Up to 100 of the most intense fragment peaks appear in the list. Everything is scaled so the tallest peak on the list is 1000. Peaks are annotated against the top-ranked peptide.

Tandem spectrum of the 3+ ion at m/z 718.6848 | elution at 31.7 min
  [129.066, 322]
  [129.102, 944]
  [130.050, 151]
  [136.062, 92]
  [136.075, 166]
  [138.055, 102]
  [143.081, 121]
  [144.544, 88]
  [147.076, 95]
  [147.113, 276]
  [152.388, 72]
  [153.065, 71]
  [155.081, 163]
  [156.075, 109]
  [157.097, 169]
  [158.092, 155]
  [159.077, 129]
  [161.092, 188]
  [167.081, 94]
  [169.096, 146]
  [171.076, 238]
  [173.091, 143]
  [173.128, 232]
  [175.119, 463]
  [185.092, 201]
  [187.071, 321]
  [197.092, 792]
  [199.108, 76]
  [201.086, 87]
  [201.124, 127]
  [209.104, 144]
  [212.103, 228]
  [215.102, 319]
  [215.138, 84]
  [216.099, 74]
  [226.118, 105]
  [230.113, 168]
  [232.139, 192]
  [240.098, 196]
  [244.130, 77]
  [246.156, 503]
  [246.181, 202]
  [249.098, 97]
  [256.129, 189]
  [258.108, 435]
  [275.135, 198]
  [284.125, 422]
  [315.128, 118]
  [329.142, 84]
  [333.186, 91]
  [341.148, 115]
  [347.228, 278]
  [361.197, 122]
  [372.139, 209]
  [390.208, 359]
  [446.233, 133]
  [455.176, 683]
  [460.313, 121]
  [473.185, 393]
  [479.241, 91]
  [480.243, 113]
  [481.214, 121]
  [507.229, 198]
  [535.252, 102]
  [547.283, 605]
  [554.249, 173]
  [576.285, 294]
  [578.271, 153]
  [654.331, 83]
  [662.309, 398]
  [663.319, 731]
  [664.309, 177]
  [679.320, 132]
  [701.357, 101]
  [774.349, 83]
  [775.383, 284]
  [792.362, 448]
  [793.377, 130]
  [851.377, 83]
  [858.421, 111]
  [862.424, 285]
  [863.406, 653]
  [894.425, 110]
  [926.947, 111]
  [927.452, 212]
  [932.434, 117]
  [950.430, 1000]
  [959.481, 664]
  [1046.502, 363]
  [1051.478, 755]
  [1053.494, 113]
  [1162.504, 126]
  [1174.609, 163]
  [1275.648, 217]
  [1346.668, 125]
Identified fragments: b2-H2O 197.092; y9 959.481; y5 547.283; y2 246.156; y1 175.119; b3-H2O 284.125; y6 662.309; y10 1046.502; b2 215.102; y8 862.424; y7 775.383; y12 1275.648; y18++ isotope 927.452; internal PTNGH 507.229; y11 1174.609; y1-NH3 158.092; y4 446.233; y9++ 480.243; y18++ 926.947
Top candidate: (+42.01)-ATSPTNGHATKSPSLDTAEAR
Est. probability: 0.99
Runners-up: nothing close
Share of listed intensity explained: 29%; From protein: Squalene monooxygenase (ALT_6609, A0AAN4PMB0); Observed mass: 2153.033 Da
Likely interfering peptide: AGEQTSAESWGTGR (2+, m/z 718.82): b2 129.066; y2 232.139; b3 258.108; y3 333.186; y4 390.208; y5 576.285; y6 663.319; y7 792.362; y9 950.430; y10 1051.478

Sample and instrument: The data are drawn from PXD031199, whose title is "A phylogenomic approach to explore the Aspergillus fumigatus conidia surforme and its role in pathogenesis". Experimental condition: material: conidial surface peptides (trypsin shaving); medium: potato dextrose agar. The proteins underwent trypsin digestion. Spectrometer: Q Exactive HF.